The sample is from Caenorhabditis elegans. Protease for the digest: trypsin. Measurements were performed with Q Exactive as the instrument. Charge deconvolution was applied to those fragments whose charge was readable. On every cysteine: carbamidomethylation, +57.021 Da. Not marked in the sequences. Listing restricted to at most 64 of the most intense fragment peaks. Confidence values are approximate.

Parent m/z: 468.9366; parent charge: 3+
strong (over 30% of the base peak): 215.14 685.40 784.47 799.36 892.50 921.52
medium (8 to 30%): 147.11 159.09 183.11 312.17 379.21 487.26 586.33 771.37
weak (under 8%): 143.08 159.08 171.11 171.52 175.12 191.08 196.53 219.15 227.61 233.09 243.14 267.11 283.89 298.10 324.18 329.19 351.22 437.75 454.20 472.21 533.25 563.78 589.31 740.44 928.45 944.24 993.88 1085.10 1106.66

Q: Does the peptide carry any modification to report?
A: Nope.

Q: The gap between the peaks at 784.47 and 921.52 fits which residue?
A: Peak-to-peak difference 137.05; matches histidine (H), residue mass 137.06.

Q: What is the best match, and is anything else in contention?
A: LEAGIHVVVGTPGR
P(correct): 0.99

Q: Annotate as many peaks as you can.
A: 159.08 -> int. GT, 171.11 -> int. GI, 175.12 -> y1, 215.14 -> a2, 243.14 -> b2, 312.17 -> y3-NH3, 329.19 -> y3, 379.21 -> int. AGIH, 487.26 -> y5, 586.33 -> y6, 685.40 -> y7, 784.47 -> y8, 921.52 -> y9

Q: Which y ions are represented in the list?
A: y1, y3, y5, y6, y7, y8 and y9.

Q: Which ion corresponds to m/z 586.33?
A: The ion observed at m/z 586.33 is y6. It represents the last 6 residues (VGTPGR), charge 1+.